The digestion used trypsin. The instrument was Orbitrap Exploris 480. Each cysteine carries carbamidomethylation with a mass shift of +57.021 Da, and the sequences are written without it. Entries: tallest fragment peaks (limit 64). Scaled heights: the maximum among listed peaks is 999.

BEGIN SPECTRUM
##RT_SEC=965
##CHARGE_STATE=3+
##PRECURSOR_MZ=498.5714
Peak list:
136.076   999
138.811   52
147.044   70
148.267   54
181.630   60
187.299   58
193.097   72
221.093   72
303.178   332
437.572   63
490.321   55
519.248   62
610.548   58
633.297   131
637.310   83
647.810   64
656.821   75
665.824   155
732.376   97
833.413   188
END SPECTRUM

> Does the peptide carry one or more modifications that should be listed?
No, nothing to report.

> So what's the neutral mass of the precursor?
First m/z − 1.00728, then × 3: 1492.692 Da.

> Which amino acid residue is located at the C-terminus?
Arginine, symbol R.

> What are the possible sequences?
YGTTTHTVNTDQR
Probability correct: 0.99

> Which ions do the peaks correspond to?
136.076 imm Y, 193.097 a2, 221.093 b2, 303.178 y2, 519.248 y4, 633.297 y5, 637.310 y11²⁺, 656.821 y12-H2O²⁺, 665.824 y12²⁺, 732.376 y6, 833.413 y7

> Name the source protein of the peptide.
DNA, SC308 (AO090308000021, Q2UPF0, Aspergillus oryzae), residues 632 to 644.

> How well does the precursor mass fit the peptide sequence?
By calculation the m/z is 498.5708, which means an error of +1.2 ppm.

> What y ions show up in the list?
y2, y4, y5, y6, y7, y11 and y12.